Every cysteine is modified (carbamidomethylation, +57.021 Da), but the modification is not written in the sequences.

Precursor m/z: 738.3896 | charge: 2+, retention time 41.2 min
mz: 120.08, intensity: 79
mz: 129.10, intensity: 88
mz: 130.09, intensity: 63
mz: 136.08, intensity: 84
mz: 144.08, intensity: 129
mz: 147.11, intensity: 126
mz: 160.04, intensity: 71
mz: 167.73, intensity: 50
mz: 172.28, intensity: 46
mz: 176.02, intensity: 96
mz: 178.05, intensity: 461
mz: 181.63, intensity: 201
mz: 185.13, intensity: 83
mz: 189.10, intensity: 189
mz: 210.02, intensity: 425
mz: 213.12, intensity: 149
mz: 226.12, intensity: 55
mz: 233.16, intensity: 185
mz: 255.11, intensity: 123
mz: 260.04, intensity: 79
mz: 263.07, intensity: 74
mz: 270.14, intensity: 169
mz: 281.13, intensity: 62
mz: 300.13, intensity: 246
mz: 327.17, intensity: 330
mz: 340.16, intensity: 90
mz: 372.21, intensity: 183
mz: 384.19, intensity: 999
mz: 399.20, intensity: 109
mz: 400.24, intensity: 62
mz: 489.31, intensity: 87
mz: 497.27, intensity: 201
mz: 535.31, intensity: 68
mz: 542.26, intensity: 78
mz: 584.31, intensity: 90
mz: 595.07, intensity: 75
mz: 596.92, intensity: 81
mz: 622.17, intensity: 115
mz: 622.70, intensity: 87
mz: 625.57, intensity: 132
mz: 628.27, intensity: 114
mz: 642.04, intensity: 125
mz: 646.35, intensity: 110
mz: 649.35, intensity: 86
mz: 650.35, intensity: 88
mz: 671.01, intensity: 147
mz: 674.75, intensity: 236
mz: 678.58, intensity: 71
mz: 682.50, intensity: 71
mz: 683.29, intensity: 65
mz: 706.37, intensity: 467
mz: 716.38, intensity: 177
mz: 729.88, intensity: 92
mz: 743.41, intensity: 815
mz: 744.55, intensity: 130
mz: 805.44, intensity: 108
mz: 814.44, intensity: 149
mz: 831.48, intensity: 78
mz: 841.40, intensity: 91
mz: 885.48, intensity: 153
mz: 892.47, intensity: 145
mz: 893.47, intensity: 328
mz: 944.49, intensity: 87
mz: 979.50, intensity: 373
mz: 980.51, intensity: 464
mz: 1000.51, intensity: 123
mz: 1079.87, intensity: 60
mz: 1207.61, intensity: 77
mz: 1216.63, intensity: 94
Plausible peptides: {"[Formyl]-AIGGGLSSVGGGSSTIK": "very likely, 90%"}
Modified residues: formylation on the N-terminus
Elemental formula: C61H106N18O24
Monoisotopic mass: 1474.7627 Da
Cleavages seen: 11 of 16
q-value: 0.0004
Protein match: Keratin, type II cytoskeletal 6A (KRT6A, P02538)
Protein's organism: Homo sapiens
Neutral mass: 1474.765 Da
Peaks accounted for:
| m/z | ion |
|---|---|
| 384.19 | b5+ |
| 706.37 | y8+ |
| 979.50 | y11+ |
| 327.17 | b4+ |
| 497.27 | b6+ |
| 270.14 | b3+ |
| 213.12 | b2+ |
| 892.47 | y10+ |
| 147.11 | y1+ |
| 805.44 | y9+ |
| 729.88 | prec-NH3++ |
| 584.31 | b7+ |
| 129.10 | y1-H2O+ |
| 649.35 | y7+ |
| 185.13 | a2+ |
| 535.31 | y5+ |
| 130.09 | y1-NH3+ |

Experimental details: The sample under study is from Mus musculus. Sample details: material: keratinocytes; genotype: Cre-inducible TurboID-MAP3K1 transgenic. The sample was digested using trypsin. The instrument was Orbitrap Eclipse, and the fragmentation method was HCD.